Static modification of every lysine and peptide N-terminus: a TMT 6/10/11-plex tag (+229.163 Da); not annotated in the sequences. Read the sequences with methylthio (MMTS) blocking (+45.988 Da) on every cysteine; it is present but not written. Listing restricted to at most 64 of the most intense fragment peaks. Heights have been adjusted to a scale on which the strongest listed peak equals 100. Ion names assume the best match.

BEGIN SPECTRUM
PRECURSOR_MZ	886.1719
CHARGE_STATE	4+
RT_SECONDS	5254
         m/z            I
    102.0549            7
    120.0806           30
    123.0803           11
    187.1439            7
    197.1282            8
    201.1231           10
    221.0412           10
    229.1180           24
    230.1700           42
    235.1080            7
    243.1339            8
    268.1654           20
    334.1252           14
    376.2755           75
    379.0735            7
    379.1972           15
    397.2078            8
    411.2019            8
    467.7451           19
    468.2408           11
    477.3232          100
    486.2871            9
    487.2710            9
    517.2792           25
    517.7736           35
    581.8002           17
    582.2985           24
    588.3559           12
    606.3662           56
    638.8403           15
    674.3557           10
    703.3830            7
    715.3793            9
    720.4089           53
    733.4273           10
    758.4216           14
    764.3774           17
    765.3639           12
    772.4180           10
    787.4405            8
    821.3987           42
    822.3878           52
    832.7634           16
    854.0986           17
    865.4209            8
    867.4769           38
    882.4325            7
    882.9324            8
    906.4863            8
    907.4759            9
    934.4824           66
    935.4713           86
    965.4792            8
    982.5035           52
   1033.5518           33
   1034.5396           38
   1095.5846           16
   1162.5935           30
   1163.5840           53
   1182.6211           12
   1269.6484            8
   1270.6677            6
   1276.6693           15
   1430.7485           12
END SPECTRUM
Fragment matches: 376.28 = y1, 477.32 = y2, 606.37 = y3, 720.41 = y4, 867.48 = y5, 982.50 = y6, 1095.58 = y7, 1182.62 = y8, 1269.65 = y9, 486.29 = b3, 764.38 = b5, 821.40 = b6, 934.48 = b7, 1033.55 = b8, 1162.59 = b9, 588.36 = y3-H2O, 703.38 = y4-NH3, 965.48 = y6-NH3, 1430.75 = b12-NH3, 906.49 = a7, 201.12 = int. SL, 221.04 = int. CA, 229.12 = int. VE, 243.13 = int. EL, 334.13 = int. ICA, 379.07 = int. CND, 102.05 = Imm-E, 120.08 = Imm-F, 230.17 = tag ion
Suggested sequence: AGQYDGLVELATICALCNDSSLDFNETK at M+1 (30%); else AGQYDGLVELATICALCN(deam)DSSLDFNETK (5%)
Precursor neutral mass: 3540.658 Da (M+1 peak)

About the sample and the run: The analysed material came from Mus musculus. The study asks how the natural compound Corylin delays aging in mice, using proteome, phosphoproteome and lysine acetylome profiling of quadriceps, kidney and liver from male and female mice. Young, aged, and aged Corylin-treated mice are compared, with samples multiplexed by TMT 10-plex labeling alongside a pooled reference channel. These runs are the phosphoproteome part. Proteins were cut into peptides with trypsin. Instrument = Orbitrap Fusion Lumos.